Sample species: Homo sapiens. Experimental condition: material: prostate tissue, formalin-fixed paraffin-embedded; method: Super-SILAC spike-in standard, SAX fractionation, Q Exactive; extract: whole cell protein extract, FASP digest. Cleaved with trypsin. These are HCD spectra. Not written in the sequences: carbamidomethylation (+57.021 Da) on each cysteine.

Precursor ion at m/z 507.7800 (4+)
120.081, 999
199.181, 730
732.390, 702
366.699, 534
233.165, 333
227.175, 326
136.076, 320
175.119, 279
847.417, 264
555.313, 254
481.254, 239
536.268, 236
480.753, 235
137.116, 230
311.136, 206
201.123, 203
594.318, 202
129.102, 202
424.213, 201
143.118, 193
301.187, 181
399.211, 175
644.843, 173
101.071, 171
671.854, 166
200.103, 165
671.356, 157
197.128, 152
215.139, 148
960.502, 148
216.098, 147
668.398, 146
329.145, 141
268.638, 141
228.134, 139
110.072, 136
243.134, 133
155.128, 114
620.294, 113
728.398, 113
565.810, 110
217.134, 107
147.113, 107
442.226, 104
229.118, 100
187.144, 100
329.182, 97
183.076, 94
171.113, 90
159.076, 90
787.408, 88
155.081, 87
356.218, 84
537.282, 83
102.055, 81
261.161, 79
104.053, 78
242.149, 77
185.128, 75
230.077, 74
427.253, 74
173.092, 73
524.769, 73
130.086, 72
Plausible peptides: {"LLEAQIATGGIIDPVHSHR isolated at M+1": "strong"}
Mods: none
Molecular formula: C89H147N27O27
Calculated monoisotopic mass: 2026.0960 Da
Explained intensity: 70%
Cleavages seen: 14 of 18
Observed mass: 2027.091 Da (M+1 peak)
Order not fixed by the main ion series: G10-I11, P14-V15, S17-H18
Matched peaks:
mz,ion
101.071,immonium Q
102.055,immonium E
110.072,immonium H
143.118,internal GI-CO
155.081,internal AT-H2O
159.076,internal TG
171.113,internal GI
173.092,internal AT
175.119,y1
185.128,internal IA
197.128,internal PV
199.181,a2
200.103,internal AQ
201.123,internal ID-CO
215.139,internal LE-CO
216.098,internal TGG
227.175,b2
228.134,internal GGI
229.118,internal ID
242.149,internal QI
243.134,internal LE
268.638,y4(2+)
311.136,internal EAQ-H2O
329.145,internal EAQ
329.182,internal TGGI
356.218,b3
366.699,y6(2+)
399.211,y3
424.213,y7(2+)
427.253,b4
442.226,internal LEAQ
480.753,y8(2+)
481.254,y8(2+)+i
536.268,y4
555.313,b5
565.810,y10(2+)
594.318,y11(2+)
644.843,y12(2+)
668.398,b6
671.356,y13-H2O(2+)
671.854,y13-NH3(2+)
732.390,y6
847.417,y7
960.502,y8